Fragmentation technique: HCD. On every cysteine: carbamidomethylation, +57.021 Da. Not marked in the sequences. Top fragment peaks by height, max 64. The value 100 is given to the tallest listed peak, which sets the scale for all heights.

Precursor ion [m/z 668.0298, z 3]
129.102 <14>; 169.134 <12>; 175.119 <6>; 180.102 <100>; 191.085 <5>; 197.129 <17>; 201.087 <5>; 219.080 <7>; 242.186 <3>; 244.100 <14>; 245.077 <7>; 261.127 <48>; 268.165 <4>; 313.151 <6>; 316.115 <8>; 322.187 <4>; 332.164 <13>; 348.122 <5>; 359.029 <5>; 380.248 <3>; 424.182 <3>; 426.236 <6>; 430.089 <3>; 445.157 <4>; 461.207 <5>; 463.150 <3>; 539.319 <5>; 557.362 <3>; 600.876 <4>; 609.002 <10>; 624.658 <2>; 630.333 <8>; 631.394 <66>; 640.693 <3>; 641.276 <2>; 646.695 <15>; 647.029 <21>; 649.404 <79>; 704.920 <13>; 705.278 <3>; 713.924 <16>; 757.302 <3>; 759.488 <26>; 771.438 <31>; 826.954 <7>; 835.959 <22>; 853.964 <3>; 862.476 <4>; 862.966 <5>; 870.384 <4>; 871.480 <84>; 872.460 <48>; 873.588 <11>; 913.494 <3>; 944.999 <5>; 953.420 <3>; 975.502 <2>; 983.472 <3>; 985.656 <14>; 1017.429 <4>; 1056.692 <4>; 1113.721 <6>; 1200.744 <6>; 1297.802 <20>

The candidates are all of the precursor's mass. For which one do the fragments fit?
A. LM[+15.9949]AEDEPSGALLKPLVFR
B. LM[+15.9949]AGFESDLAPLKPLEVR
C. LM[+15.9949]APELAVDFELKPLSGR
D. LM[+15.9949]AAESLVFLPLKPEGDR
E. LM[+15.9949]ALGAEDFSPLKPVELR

Chosen: A (LM[+15.9949]AEDEPSGALLKPLVFR).

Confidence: 0.99
Peak annotations: y(1) (175.12), M[+15.9949]A-28 internal (191.09), b(2)-64 (197.13), AE internal (201.09), M[+15.9949]A internal (219.08), LK internal (242.19), ED internal (245.08), b(2) (261.13), b(3)-64 (268.17), PSGA internal (313.15), AED internal (316.12), y(2) (322.19), b(3) (332.16), M[+15.9949]AE internal (348.12), y(6)(2+) (380.25), PSGAL internal (426.24), AEDE internal (445.16), b(4) (461.21), M[+15.9949]AED internal (463.15), PSGALL internal (539.32), y(10)(2+) (557.36), y(11)(2+) (600.88), y(17)(3+) (630.33), y(5) (631.39), b(6)-64 (641.28), prec-64(3+) (646.70), prec-64(3+)+i (647.03), y(12)(2+) (649.40), y(13)-18(2+) (704.92), b(6) (705.28), y(13)(2+) (713.92), y(6) (759.49), y(14)(2+) (771.44), y(15)-18(2+) (826.95), y(15)(2+) (835.96), y(16)-18(2+) (862.48), y(16)-17(2+) (862.97), y(16)(2+) (871.48), y(17)(2+) (945.00), b(10)-64 (953.42), y(8) (985.66), b(10) (1017.43), y(9) (1056.69), y(10) (1113.72), y(11) (1200.74), y(12) (1297.80)